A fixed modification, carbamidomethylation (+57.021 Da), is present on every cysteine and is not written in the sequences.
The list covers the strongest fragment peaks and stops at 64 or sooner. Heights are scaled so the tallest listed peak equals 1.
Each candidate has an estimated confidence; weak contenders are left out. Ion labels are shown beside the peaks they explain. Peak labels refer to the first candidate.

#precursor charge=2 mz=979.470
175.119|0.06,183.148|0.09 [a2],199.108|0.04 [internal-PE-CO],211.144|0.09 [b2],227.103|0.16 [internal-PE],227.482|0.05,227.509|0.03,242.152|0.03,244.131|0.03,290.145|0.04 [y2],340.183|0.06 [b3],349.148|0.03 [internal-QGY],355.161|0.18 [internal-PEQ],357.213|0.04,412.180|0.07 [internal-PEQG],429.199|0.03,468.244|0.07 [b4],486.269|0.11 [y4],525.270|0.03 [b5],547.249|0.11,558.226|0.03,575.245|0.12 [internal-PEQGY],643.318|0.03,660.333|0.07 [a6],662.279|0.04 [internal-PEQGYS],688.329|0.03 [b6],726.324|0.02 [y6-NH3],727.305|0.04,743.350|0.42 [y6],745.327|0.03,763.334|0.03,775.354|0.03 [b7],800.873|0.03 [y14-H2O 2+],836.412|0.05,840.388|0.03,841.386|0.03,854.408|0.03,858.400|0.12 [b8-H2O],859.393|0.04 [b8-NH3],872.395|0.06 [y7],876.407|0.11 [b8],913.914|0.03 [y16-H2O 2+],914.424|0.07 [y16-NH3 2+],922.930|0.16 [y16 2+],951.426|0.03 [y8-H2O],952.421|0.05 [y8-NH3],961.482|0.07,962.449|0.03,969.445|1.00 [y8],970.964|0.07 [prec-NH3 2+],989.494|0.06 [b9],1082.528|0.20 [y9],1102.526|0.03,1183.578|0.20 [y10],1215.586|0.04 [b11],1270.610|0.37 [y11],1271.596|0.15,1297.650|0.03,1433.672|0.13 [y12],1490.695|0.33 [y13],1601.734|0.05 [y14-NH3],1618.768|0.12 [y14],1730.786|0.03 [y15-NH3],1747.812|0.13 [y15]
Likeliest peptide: IPEQGYSTLPEPCPVRD
Probability: 0.99
Chemical formula: C85H132N22O29S
Calculated mass: 1956.9251 Da
Backbone bonds with an ion: 13 of 16
Protein match: Uncharacterized protein (LOC783113, A0A3Q1LK53)
Protein's organism: Bos taurus
Precursor neutral mass: 1956.925 Da
Cleavage: one end was not made by the enzyme
Order not shown by the fragments: P12-C13, P14-V15, R16-D17

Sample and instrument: The sample comes from Bos taurus. Experimental condition: strain: Holstein; material: rumen epithelium. For digestion, trypsin was used. Instrument used: Q Exactive HF. Fragmentation used: HCD.